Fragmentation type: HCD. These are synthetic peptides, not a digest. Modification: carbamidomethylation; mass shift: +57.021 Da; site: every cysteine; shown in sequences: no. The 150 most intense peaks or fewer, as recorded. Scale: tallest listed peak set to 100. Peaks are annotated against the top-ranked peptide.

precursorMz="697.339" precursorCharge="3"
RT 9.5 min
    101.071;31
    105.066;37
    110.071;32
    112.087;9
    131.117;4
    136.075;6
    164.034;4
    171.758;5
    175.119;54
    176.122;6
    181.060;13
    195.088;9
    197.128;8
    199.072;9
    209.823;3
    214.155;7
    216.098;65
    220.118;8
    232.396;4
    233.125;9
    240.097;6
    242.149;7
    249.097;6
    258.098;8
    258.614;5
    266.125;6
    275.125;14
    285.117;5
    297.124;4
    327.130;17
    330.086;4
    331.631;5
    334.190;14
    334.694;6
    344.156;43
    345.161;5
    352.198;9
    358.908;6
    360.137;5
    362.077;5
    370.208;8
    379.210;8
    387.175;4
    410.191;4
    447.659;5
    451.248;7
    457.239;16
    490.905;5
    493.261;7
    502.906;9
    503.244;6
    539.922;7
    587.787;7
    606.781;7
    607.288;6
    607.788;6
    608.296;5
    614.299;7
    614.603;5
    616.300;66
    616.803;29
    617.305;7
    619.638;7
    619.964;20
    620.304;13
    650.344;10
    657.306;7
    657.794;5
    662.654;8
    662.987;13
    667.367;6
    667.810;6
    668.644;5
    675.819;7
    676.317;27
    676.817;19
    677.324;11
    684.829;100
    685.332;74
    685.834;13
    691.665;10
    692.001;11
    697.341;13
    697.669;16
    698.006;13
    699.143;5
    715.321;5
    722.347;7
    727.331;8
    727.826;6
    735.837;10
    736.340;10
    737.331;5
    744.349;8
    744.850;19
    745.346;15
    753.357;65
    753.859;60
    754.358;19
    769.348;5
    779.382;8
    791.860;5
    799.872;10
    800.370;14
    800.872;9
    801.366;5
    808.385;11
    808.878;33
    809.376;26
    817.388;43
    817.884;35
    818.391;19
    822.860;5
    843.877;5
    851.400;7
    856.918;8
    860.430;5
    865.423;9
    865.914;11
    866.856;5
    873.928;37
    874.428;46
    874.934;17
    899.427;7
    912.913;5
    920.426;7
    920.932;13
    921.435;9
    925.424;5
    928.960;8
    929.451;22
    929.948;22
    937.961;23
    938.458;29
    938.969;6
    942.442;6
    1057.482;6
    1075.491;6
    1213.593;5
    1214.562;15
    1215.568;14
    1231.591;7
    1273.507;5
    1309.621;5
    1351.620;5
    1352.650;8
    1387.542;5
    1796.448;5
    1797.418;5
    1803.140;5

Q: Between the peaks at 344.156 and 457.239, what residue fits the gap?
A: The gap comes to 113.083. The residue that fits is leucine or isoleucine (L/I), residue mass 113.084.

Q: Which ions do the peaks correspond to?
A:
  101.07 Q immonium
  110.07 H immonium
  112.09 R-NH3 immonium
  136.08 Y immonium
  175.12 y1
  176.12 y1 M+1
  195.09 internal HG
  199.07 b2-NH3
  214.16 internal QL-CO
  216.10 b2
  242.15 internal QL
  266.13 internal QH
  275.13 internal HH
  327.13 b3-NH3
  334.19 y5(2+)
  334.69 y5(2+) M+1
  344.16 b3
  345.16 b3 M+1
  370.21 internal QQL
  379.21 internal LQH
  451.25 y3-NH3
  457.24 b4
  493.26 internal AQHR
  587.79 y9(2+)
  616.30 y10(2+)
  616.80 y10(2+) M+1
  617.31 y10(2+) M+2
  650.34 y5-NH3
  667.37 y5
  675.82 y11-H2O(2+)
  676.32 y11-NH3(2+)
  676.82 y11-NH3(2+) M+1
  677.32 y11-NH3(2+) M+2
  684.83 y11(2+)
  685.33 y11(2+) M+1
  685.83 y11(2+) M+2
  691.67 parent-NH3(3+)
  692.00 parent-NH3(3+) M+1
  697.34 parent(3+)
  697.67 parent(3+) M+1
  698.01 parent(3+) M+2
  744.35 y12-H2O(2+)
  744.85 y12-NH3(2+)
  745.35 y12-NH3(2+) M+1
  753.36 y12(2+)
  753.86 y12(2+) M+1
  754.36 y12(2+) M+2
  779.38 y6-NH3
  808.39 y13-H2O(2+)
  808.88 y13-NH3(2+)
  809.38 y13-NH3(2+) M+1
  817.39 y13(2+)
  817.88 y13(2+) M+1
  818.39 y13(2+) M+2
  865.42 y14-NH3(2+)
  873.93 y14(2+)
  874.43 y14(2+) M+1
  874.93 y14(2+) M+2
  928.96 y15-H2O(2+)
  929.45 y15-NH3(2+)
  929.95 y15-NH3(2+) M+1
  937.96 y15(2+)
  938.46 y15(2+) M+1
  1214.56 y10-NH3
  1215.57 y10-NH3 M+1
  1231.59 y10
  1351.62 y11-NH3

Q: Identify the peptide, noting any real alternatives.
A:
1. SQQLQHHGSQYEAQHRR: near certain, 99%